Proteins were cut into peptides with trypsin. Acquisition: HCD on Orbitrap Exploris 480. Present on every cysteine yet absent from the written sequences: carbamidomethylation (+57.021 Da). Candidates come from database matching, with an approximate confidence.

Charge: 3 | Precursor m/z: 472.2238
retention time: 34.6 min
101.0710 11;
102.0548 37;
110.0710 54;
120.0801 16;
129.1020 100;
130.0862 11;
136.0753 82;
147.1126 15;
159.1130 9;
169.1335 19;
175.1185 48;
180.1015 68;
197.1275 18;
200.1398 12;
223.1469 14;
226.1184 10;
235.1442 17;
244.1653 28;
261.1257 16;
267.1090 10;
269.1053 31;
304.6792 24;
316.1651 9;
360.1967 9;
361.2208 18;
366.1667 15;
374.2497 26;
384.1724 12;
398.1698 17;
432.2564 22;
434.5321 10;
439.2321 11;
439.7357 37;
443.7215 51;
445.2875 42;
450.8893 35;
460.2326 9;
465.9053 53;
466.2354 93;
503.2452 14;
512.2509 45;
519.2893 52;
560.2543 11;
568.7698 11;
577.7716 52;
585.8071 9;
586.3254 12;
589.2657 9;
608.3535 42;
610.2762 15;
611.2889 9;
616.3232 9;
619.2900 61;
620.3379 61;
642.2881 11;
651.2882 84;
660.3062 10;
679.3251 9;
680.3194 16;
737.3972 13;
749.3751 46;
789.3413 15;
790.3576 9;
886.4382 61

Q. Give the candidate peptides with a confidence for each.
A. LM(ox)MHHETSASVR (very strong, 99%)

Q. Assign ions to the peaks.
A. 175.1185 = y1; 361.2208 = y3; 432.2564 = y4; 519.2893 = y5; 620.3379 = y6; 749.3751 = y7; 886.4382 = y8; 443.7215 = y8++; 512.2509 = y9++; 577.7716 = y10++; 651.2882 = y11++; 434.5321 = y11+++; 261.1257 = b2; 398.1698 = b6++; 503.2452 = y9-H2O++; 568.7698 = y10-H2O++; 619.2900 = y11-CH4SO++; 642.2881 = y11-H2O++; 197.1275 = b2-CH4SO; 450.8893 = parent-CH4SO+++; 102.0548 = immonium E; 110.0710 = immonium H